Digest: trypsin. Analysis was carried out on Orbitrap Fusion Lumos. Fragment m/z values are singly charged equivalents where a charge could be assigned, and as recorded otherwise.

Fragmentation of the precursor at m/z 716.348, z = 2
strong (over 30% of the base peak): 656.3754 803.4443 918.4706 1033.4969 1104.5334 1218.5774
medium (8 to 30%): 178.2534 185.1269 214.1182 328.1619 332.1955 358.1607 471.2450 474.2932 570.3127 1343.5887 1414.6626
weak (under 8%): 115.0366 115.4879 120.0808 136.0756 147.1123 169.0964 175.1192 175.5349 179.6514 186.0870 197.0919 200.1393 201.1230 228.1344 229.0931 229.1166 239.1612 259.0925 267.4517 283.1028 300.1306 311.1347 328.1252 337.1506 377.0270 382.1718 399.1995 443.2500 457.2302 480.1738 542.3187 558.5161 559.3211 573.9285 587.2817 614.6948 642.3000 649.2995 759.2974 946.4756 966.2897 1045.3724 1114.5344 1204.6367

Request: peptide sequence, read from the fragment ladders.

The precursor is at m/z 716.348, its charge is 2+, and its neutral mass is 1430.681 Da.

We read the y series from the C-terminus, starting from water plus a proton (19.018):
y1 185.1269: +166.1091 = R(+10.01)
y2 332.1955: +147.0686 = F
y4 559.3211: +227.1256 = a mass that would fit A + R, or L/I + N, or Q + V
y5 656.3754: +97.0543 = P
y6 803.4443: +147.0689 = F
y7 918.4706: +115.0263 = D
y8 1033.4969: +115.0263 = D
y9 1104.5334: +71.0365 = A
y10 1218.5774: +114.0440 = N
MH+ - last y ion: 213.11 = a mass that would fit G + R, or N + V

b series read N-terminus first; origin at a proton (1.007):
b2 214.1182: +213.1109 = a mass that would fit G + R, or N + V
b3 328.1619: +114.0437 = N
b4 399.1995: +71.0376 = A

Putting the steps together: <gap 213.1109>NADDFP<gap 227.1256>FR(+10). This is not a full sequence.

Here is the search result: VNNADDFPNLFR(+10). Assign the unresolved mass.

Gap 213.1109 -> VN (213.111)
Gap 227.1256 -> NL (227.127)
Its calculated mass is 1430.682 Da, and the precursor gives 1430.681.

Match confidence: 99%
Peaks accounted for: 185.1269 = y1, 332.1955 = y2, 559.3211 = y4, 656.3754 = y5, 803.4443 = y6, 918.4706 = y7, 1033.4969 = y8, 1104.5334 = y9, 1218.5774 = y10, 214.1182 = b2, 328.1619 = b3, 399.1995 = b4, 197.0919 = b2-NH3, 311.1347 = b3-NH3, 382.1718 = b4-NH3, 759.2974 = b7-NH3, 186.0870 = int. NA, 200.1393 = int. NL-CO, 228.1344 = int. NL, 229.0931 = int. NN, 300.1306 = int. NNA, 120.0808 = imm(F)